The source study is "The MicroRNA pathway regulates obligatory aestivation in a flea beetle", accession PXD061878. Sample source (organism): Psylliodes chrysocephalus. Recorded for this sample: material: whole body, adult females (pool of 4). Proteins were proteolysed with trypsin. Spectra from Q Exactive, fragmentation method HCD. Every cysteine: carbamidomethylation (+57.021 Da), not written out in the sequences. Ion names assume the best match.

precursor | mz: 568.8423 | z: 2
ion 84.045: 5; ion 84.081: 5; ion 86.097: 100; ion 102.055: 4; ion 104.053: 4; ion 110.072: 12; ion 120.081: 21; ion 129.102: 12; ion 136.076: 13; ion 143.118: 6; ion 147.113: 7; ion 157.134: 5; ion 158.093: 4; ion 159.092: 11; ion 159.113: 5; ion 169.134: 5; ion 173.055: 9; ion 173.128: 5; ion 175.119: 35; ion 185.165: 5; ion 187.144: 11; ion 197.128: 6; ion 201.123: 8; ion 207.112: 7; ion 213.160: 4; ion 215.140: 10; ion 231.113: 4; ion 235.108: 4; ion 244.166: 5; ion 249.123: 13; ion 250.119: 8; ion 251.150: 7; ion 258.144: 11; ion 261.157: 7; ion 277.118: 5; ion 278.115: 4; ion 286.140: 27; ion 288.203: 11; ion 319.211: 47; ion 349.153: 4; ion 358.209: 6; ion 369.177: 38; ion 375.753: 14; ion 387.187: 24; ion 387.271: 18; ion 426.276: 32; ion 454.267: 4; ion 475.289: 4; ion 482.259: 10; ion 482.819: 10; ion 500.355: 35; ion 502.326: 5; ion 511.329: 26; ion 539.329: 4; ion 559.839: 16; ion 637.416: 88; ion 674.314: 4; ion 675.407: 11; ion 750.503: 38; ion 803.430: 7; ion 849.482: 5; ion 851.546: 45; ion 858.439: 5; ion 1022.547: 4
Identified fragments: 86.10 [immonium L/I]; 110.07 [immonium H]; 158.09 [y1-NH3]; 173.06 [b2]; 175.12 [y1]; 185.17 [internal-LV-CO]; 187.14 [internal-LT-CO]; 197.13 [internal-LT-H2O]; 213.16 [internal-LV]; 215.14 [internal-LT]; 251.15 [internal-IH]; 258.14 [a3]; 286.14 [b3]; 288.20 [y2]; 319.21 [y5^2]; 369.18 [b4-H2O]; 375.75 [y6^2]; 387.19 [b4]; 387.27 [y3]; 426.28 [y7^2]; 482.26 [b5-H2O]; 482.82 [y8^2]; 500.36 [y4]; 502.33 [y9-H2O^2]; 511.33 [y9^2]; 559.84 [prec-H2O^2]; 637.42 [y5]; 750.50 [y6]; 849.48 [b8]; 851.55 [y7]
Candidate sequences:
#1 DGLTIHLVIR: confident, 99%
Formula: C51H89N15O14 | Error: -1.1 ppm | Backbone bonds with an ion: 9 of 9 | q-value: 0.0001